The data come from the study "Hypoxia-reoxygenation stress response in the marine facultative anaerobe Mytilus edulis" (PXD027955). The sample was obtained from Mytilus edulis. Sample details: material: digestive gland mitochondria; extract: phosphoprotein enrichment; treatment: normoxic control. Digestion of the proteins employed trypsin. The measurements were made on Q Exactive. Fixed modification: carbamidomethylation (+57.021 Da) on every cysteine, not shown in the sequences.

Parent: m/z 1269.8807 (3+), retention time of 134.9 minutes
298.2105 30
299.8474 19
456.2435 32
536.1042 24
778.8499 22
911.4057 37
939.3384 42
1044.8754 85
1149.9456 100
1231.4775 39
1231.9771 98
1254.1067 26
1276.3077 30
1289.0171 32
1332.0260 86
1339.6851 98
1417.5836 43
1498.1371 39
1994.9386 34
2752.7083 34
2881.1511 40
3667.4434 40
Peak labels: 911.4057: y6, 1044.8754: y16(2+), 1149.9456: y18(2+) +PL, 1231.4775: y19(2+) +Y, 456.2435: b4, 1231.9771: y19(2+) 13C
Proposed peptide: VLDQIDEYGISIYPLPDCDSDEDEDYREQCR (60%)